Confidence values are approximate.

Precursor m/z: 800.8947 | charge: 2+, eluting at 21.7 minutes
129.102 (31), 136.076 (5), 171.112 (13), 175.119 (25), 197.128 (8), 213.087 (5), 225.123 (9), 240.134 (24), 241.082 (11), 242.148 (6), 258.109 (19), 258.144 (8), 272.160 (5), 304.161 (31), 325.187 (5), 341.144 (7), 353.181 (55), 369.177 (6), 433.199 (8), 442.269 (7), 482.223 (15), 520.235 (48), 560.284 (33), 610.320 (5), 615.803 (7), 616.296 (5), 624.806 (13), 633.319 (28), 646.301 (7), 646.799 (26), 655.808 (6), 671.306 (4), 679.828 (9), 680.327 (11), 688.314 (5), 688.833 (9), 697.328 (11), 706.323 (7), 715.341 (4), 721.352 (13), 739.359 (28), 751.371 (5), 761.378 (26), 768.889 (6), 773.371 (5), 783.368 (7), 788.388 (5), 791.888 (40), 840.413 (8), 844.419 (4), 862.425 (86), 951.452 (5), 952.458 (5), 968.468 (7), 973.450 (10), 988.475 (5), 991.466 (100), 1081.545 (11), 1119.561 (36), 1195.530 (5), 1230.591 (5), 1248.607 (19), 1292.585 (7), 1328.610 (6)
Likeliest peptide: (pyro)-QLQEKETQISEER, probability 99%
Modifications: cyclisation to pyroglutamate on the N-terminus
Chemical formula: C66H109N19O27
Explained intensity: 78%
Backbone bonds with an ion: 11 of 12
Protein: Kelch-like protein 12 (klhl12, A0A2B4SW58)
Protein's organism: Stylophora pistillata
Neutral mass: 1599.775 Da
Ion assignments: {"y1": 175.119, "a2": 197.128, "b2": 225.123, "int(EK-H2O)": 240.134, "int(LQ)": 242.148, "int(QE)": 258.109, "int(EK)": 258.144, "y2": 304.161, "a3": 325.187, "b3": 353.181, "y3": 433.199, "b4": 482.223, "y4": 520.235, "y9(2+)": 560.284, "b5": 610.320, "y10-H2O(2+)": 615.803, "y5-NH3": 616.296, "y10(2+)": 624.806, "y5": 633.319, "y11-H2O(2+)": 679.828, "y11-NH3(2+)": 680.327, "y11(2+)": 688.833, "b6-H2O": 721.352, "b6": 739.359, "y6": 761.378, "prec-H2O(2+)": 791.888, "b7": 840.413, "y7-H2O": 844.419, "y7": 862.425, "b8": 968.468, "y8-H2O": 973.450, "y8": 991.466, "b9": 1081.545, "y9": 1119.561, "y10-H2O": 1230.591, "y10": 1248.607}

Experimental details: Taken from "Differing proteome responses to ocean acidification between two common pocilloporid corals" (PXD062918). The sample comes from Stylophora pistillata. Experimental condition: material: whole body tissue; treatment: seawater pCO2 ~940 ppm; time: 62 days; medium: seawater at 28 C; method: Q Exactive HF, label-free. Cleavage enzyme: trypsin. Fragmentation type: HCD.